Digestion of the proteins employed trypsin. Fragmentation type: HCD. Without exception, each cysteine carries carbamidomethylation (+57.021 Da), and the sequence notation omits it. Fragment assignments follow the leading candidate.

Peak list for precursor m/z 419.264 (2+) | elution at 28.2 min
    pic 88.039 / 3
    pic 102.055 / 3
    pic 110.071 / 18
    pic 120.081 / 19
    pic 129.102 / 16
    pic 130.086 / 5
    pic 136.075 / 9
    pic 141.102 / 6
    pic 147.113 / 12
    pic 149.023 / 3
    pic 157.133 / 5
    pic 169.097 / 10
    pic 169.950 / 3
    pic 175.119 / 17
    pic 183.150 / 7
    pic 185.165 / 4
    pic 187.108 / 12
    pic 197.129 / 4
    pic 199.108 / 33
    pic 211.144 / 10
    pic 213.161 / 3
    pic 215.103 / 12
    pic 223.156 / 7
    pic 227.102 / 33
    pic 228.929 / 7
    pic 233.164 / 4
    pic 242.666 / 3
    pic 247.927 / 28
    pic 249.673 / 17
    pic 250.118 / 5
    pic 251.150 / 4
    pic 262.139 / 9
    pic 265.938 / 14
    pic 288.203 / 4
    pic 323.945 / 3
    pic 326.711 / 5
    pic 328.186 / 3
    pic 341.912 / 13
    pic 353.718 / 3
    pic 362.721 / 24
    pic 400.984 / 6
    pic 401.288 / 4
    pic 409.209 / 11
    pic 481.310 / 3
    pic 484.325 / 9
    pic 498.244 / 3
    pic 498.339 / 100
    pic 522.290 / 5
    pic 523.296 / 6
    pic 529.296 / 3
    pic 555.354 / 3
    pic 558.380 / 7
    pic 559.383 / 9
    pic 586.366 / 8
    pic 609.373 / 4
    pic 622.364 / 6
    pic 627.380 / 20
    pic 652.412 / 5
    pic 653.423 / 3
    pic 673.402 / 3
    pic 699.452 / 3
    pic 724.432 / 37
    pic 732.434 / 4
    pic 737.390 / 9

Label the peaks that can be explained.
175.12 y1+ +R
288.20 y2+ +I
401.29 y3+ +I
498.34 y4+ +P
249.67 y4++
627.38 y5+ +E
724.43 y6+ +P
362.72 y6++
211.14 b2+ +IP
481.31 y4-NH3+
609.37 y5-H2O+
353.72 y6-H2O++
183.15 a2+
102.06 imm. E

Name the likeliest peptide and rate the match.
IPEPIIR [firm]

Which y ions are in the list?
y1, y2, y3, y4, y5 and y6.

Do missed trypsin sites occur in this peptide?
No missed cleavages.